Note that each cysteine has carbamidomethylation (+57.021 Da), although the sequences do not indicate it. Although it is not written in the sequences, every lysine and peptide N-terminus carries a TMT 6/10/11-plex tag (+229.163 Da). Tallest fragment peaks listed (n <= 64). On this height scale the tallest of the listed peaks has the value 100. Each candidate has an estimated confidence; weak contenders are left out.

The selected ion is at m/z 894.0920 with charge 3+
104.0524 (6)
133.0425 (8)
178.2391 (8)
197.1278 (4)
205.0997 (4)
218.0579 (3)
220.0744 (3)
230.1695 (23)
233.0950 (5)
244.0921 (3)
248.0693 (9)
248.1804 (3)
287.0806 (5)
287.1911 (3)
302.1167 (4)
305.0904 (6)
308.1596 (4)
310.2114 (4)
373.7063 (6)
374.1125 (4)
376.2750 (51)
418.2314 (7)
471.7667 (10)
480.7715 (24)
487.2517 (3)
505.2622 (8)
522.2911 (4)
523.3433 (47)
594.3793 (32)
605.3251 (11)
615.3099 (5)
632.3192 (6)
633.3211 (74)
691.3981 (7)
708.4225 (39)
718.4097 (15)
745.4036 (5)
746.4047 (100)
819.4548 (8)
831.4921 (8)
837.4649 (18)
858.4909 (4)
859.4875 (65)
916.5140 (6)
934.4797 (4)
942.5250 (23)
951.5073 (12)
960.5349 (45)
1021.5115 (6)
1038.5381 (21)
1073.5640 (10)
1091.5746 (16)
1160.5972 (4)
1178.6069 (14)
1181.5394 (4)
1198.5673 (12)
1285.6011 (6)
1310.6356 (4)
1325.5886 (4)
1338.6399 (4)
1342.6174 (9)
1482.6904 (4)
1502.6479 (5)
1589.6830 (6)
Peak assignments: y1 +K at 376.28 | y2 +F at 523.34 | y3 +A at 594.38 | y4 +N at 708.42 | y5 +E at 837.46 | y6 +N at 951.51 | y7 +S at 1038.54 | y8 +C at 1198.57 | y9 +S at 1285.60 | y10 +G at 1342.62 | y11 +C at 1502.65 | y12 +S at 1589.68 | b1 +G at 287.19 | b2 +M at 418.23 | b3 +S at 505.26 | b4 +Q at 633.32 | b5 +L at 746.40 | b6 +I at 859.49 | b7 +T at 960.53 | b8 +M at 1091.57 | b9 +S at 1178.61 | b10 +C at 1338.64 | b12 +GS at 1482.69 | y4-17 at 691.40 | y5-18 at 819.45 | y6-17 at 934.48 | y7-17 at 1021.51 | y8-17 at 1181.54 | y10-17 at 1325.59 | b3-18 at 487.25 | b4-18 at 615.31 | b7-18 at 942.53 | b8-18 at 1073.56 | b9-18 at 1160.60 | a4 at 605.33 | a5 at 718.41 | a6 at 831.49 | a10 at 1310.64 | internal TM-28 at 205.10 | internal CG at 218.06 | internal SC-28 at 220.07 | internal TM at 233.10 | internal NE at 244.09 | internal SC at 248.07 | internal SCG-18 at 287.08 | internal SCG at 305.09 | imm(M) at 104.05 | imm(C(cam)) at 133.04 | tag ion at 230.17
Proposed sequence: GMSQLITMSCGSCSNENAFK (99%)
Modifications: only the fixed ones
Elemental formula: C104[13C]8H184N28[15N]2O37S4
Precursor mass error: +0.4 ppm
Intensity explained: 89%
Source protein: 4-aminobutyrate aminotransferase, mitochondrial (ABAT, A0ABI7WPM3)
Location: 154-173
Precursor neutral mass: 2679.254 Da
Residues the ladder does not order: none

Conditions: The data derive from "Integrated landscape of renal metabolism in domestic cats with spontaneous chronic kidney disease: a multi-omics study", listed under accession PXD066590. The sample was obtained from Felis catus. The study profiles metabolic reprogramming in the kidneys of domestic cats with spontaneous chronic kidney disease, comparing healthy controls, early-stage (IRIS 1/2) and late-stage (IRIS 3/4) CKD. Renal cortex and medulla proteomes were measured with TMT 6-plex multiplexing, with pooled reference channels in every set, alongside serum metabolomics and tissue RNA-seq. Sample details: material: kidney cortex. Proteolysis: trypsin. Instrument = Orbitrap Fusion Lumos.